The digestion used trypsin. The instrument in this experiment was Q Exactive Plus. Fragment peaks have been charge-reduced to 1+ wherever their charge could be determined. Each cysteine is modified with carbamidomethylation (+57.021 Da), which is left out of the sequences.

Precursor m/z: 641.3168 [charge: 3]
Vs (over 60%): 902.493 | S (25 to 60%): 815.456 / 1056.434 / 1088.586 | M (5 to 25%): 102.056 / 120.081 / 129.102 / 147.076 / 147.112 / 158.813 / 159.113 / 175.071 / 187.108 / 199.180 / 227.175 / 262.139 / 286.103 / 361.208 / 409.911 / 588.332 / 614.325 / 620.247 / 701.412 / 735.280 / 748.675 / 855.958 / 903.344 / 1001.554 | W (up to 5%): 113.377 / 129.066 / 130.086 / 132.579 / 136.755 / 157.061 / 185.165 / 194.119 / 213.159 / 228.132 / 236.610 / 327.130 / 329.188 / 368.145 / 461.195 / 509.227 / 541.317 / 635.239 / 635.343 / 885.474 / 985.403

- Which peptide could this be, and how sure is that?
  SSESQTDVSVSNLNLVDK
Reliability: 0.99

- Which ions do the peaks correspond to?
  - E immonium, 102.056
- y1-18, 129.102
- y1-17, 130.086
- a2, 147.076
- y1, 147.112
- b2-18, 157.061
- int VS-28, 159.113
- b2, 175.071
- int LV-28, 185.165
- int VS, 187.108
- int LV, 213.159
- int NL, 228.132
- y2, 262.139
- b3-18, 286.103
- y3, 361.208
- y5, 588.332
- b6, 620.247
- y6, 701.412
- b7, 735.280
- y7, 815.456
- y8-17, 885.474
- y8, 902.493
- y9, 1001.554
- y10, 1088.586

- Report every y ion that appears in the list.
  y1, y2, y3, y5, y6, y7, y8, y9 and y10.

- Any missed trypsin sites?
  There are none.

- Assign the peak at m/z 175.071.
  Ion: b2. m/z: 175.071. Corresponds to the first 2 residues (SS), charge 1+.